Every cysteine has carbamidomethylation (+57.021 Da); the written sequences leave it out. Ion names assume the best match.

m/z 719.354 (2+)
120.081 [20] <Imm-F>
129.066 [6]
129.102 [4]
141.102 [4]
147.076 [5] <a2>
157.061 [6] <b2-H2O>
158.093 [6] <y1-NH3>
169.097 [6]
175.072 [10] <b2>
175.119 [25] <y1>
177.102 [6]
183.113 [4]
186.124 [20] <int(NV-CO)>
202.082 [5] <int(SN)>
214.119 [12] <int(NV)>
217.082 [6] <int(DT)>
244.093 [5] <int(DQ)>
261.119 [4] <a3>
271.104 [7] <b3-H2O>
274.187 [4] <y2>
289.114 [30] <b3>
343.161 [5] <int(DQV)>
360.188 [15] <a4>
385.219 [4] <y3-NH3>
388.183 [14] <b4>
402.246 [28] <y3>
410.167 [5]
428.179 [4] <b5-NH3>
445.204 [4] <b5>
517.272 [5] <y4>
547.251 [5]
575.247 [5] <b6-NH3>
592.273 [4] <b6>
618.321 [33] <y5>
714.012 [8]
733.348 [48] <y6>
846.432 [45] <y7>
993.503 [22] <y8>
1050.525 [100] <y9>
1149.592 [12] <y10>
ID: SSNVGFIDTDQVR - high, 99%
Chemical formula: C60H96N18O23
Bond coverage: 11 of 12
From protein: BPI fold-containing family B member 2 (BPIFB2, Q8N4F0)
Residues: 391-403
Protein's organism: Homo sapiens
Residues whose order the peaks leave open: none

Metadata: Sample species: Homo sapiens. Which fragmentation method? HCD.